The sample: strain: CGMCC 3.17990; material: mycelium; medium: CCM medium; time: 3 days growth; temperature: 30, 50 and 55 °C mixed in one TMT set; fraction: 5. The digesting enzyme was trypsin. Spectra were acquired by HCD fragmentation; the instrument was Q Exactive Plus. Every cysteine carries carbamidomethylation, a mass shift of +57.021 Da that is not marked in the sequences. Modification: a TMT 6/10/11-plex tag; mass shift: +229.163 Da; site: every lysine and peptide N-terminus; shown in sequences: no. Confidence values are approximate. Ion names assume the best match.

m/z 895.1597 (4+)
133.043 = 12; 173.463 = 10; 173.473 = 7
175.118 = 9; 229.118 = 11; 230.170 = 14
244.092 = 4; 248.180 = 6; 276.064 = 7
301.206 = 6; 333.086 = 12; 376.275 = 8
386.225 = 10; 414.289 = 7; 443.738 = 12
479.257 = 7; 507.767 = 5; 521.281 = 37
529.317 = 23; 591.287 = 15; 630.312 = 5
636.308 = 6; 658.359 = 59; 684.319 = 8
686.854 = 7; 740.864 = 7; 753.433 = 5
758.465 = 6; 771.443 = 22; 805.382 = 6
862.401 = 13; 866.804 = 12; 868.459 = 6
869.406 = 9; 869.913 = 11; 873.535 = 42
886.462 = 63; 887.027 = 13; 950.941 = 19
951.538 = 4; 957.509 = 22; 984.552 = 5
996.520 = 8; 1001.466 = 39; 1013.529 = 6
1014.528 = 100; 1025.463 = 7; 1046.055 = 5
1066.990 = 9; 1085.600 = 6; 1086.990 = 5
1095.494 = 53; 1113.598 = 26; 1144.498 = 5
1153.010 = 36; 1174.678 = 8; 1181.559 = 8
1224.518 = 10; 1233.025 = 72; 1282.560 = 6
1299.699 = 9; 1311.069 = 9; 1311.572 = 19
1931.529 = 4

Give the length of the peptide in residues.
29 residues long.

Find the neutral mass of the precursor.
Using (m/z − 1.00728) × 4, the mass is 3576.610 Da.

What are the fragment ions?
175.118 y1+
521.281 y4+
636.308 y5+
862.401 y7+
1025.463 y8+
1181.559 y9+
591.287 y9++
684.319 y11++
740.864 y12++
805.382 y13++
869.406 y14++
950.941 y15++
1001.466 y16++
1066.990 y17++
1095.494 y18++
1153.010 y19++
1233.025 y20++
1282.560 y21++
1311.069 y22++
301.206 b1+
414.289 b2+
529.317 b3+
658.359 b4+
771.443 b5+
886.462 b6+
957.509 b7+
1014.528 b8+
1113.598 b9+
1086.990 y18-NH3++
1144.498 y19-NH3++
1224.518 y20-NH3++
753.433 b5-H2O+
868.459 b6-H2O+
996.520 b8-H2O+
1085.600 a9+
229.118 internal LD
244.092 internal DAG
276.064 internal CD
333.086 internal CDG
133.043 imm. C(cam)
230.170 tag ion
869.913 y14++ M+1
1311.572 y22++ M+1

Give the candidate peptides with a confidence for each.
{"ALDELDAGVCDGMTYQEIADRYPEDFQAR": "99%"}

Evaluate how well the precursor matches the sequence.
The calculated m/z comes out at 895.1658, for an error of -6.8 ppm.

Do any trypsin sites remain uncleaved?
Missed cleavages: 1; C-terminal to R21.